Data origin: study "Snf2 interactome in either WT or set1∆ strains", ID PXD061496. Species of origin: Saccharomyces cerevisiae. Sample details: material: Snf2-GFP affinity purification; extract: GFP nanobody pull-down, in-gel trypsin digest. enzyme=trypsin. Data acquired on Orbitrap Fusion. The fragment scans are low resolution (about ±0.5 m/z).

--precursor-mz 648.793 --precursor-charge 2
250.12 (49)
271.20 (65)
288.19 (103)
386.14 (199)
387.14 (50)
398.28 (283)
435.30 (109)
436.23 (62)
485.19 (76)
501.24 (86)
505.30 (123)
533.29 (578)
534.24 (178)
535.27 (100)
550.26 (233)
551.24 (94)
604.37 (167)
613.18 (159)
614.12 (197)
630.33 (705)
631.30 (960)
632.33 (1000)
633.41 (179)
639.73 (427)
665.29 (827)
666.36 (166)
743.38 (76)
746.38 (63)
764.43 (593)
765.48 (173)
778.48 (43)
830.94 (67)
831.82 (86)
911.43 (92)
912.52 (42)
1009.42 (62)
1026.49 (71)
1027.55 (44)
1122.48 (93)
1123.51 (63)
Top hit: (fo)-IEDFVDDM(ox)LR
Conf.: strong
Competing matches: -
Modifications: formylation on the N-terminus and oxidation on M8; Molecular formula: C55H85N13O21S; Calculated monoisotopic mass: 1295.5704 Da; Explained intensity: 61%; Backbone bonds with an ion: 8 of 9; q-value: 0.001; Source protein: SWI/SNF chromatin-remodeling complex subunit SNF5 (SNF5, P18480); Residues: 488-497; Organism: Saccharomyces cerevisiae; Observed mass: 1295.571 Da; Order taken from the database: I1-E2
Peak assignments: y2+ 288.19, b3+ 386.14, b3+ isotope 387.14, y3+ 435.30, b4+ 533.29, b4+ isotope 534.24, y4+ 550.26, y4+ isotope 551.24, b5+ 632.33, b5+ isotope 633.41, p-H2O++ 639.73, y5+ 665.29, y5+ isotope 666.36, y6-H2O+ 746.38, y6+ 764.43, y6+ isotope 765.48, y7+ 911.43, y7+ isotope 912.52, y8+ 1026.49, y8+ isotope 1027.55, b9+ 1122.48, b9+ isotope 1123.51